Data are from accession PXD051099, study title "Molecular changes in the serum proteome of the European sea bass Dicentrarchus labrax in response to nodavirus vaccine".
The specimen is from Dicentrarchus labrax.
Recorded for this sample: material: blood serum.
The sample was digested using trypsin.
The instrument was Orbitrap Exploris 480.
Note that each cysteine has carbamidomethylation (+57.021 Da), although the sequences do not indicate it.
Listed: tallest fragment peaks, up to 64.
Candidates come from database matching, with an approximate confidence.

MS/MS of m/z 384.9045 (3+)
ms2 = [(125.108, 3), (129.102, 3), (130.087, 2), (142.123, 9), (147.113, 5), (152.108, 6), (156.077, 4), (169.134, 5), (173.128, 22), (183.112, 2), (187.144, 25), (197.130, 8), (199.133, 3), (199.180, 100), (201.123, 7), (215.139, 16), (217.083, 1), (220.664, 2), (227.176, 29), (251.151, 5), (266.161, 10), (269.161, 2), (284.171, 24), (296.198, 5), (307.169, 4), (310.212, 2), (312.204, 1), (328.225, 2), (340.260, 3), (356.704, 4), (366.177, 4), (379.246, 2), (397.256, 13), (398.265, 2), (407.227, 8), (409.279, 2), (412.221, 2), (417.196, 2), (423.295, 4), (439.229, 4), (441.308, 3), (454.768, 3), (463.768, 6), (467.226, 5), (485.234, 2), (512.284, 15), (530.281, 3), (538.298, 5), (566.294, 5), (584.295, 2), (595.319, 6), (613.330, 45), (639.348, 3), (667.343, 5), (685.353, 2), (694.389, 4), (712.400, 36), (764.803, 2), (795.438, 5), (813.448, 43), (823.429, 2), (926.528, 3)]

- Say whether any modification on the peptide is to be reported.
  No, none to report.

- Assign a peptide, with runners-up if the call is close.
  LILTVTDLHK (confidence 99%)

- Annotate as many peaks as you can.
  y(1) 147.11 | y(2) 284.17 | y(3) 397.26 | y(3)++ 199.13 | y(4) 512.28 | y(5) 613.33 | y(5)++ 307.17 | y(6) 712.40 | y(6)++ 356.70 | y(7) 813.45 | y(7)++ 407.23 | y(8) 926.53 | y(8)++ 463.77 | b(2) 227.18 | b(3) 340.26 | b(4) 441.31 | y(1)-H2O 129.10 | y(1)-NH3 130.09 | y(2)-H2O 266.16 | y(3)-H2O 379.25 | y(5)-H2O 595.32 | y(6)-H2O 694.39 | y(7)-H2O 795.44 | y(8)-H2O++ 454.77 | b(4)-H2O 423.30 | a(2) 199.18 | int TV-CO 173.13 | int TV-H2O 183.11 | int LT-CO 187.14 | int LT-H2O 197.13 | int TV 201.12 | int LT 215.14 | int TD 217.08 | int LH 251.15 | int ILT-H2O 310.21 | int ILT 328.23 | int DLH 366.18 | int TVTD 417.20 | int TDLH 467.23

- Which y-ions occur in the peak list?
  y1, y2, y3, y4, y5, y6, y7 and y8.

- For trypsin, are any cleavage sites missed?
  No missed sites.

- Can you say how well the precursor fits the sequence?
  The theoretical m/z is 384.9044, which gives an error of +0.2 ppm.